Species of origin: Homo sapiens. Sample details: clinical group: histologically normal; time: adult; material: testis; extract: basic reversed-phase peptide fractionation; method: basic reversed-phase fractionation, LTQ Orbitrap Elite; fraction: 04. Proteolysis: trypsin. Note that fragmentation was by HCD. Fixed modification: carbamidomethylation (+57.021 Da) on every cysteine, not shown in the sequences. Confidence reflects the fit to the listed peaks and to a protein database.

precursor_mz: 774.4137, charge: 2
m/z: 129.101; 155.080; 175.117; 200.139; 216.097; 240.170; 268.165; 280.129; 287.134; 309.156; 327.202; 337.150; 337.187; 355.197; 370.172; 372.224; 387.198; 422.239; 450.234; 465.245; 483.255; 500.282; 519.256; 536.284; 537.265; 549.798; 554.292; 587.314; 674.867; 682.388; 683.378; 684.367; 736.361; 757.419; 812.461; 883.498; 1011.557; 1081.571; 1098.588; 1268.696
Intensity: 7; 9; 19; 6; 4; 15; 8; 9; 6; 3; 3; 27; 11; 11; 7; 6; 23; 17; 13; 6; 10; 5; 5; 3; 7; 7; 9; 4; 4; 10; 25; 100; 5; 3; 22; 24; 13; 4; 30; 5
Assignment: [Gln->pyro-Glu]-QAPGLSQAKPSLPDR
Assignment confidence: almost certain, 99%
Modified residues: cyclisation to pyroglutamate on the N-terminus; Mass error: +1.6 ppm
Fragment matches: 155.080 is a2; 175.117 is y1; 200.139 is int. AK; 216.097 is int. SQ; 268.165 is int. PGL; 280.129 is b3; 287.134 is int. SQA; 309.156 is a4; 337.150 is b4; 355.197 is int. PGLS; 370.172 is y3-17; 387.198 is y3; 422.239 is a5; 450.234 is b5; 483.255 is y4-17; 500.282 is y4; 519.256 is b6-18; 537.265 is b6; 549.798 is y10^2; 554.292 is int. PGLSQA; 587.314 is y5; 674.867 is y13-17^2; 683.378 is y13^2; 684.367 is y6; 736.361 is b8; 812.461 is y7; 883.498 is y8; 1011.557 is y9; 1081.571 is y10-17; 1098.588 is y10; 1268.696 is y12